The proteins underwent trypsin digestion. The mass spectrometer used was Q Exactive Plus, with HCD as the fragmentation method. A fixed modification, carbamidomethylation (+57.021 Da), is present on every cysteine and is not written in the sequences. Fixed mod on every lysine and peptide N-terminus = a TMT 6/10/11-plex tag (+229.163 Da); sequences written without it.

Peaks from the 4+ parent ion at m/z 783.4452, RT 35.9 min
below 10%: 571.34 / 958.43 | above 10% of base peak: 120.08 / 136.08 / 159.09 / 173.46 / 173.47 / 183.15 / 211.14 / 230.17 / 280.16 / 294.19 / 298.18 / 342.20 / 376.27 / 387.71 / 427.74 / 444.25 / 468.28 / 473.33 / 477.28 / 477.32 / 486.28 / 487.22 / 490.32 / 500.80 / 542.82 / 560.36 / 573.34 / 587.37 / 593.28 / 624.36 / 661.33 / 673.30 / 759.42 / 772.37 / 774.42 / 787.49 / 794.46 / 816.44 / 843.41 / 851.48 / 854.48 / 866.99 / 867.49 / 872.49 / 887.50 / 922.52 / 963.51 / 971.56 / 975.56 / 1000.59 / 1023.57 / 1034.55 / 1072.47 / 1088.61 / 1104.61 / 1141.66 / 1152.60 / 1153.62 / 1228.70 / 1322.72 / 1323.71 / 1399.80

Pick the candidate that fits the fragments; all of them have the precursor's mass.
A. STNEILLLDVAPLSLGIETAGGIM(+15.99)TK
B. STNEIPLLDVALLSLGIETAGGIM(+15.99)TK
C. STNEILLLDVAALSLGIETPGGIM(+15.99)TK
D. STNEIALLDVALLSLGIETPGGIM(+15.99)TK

Option A.

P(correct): 99%
Labelled peaks: 230.17 -> tag ion, 280.16 -> int(PLS-H2O), 298.18 -> int(PLS), 342.20 -> int(LLD), 376.27 -> y1, 468.28 -> int(PLSLG), 477.32 -> y2, 560.36 -> y3-CH4SO, 624.36 -> y3, 661.33 -> b4, 774.42 -> b5, 787.49 -> y6-CH4SO, 794.46 -> y5, 851.48 -> y6, 866.99 -> y15 2+, 867.49 -> y15 2+ M+1, 887.50 -> b6, 922.52 -> y7, 1000.59 -> b7, 1023.57 -> y8, 1088.61 -> y9-CH4SO, 1152.60 -> y9, 1228.70 -> b9, 1322.72 -> y11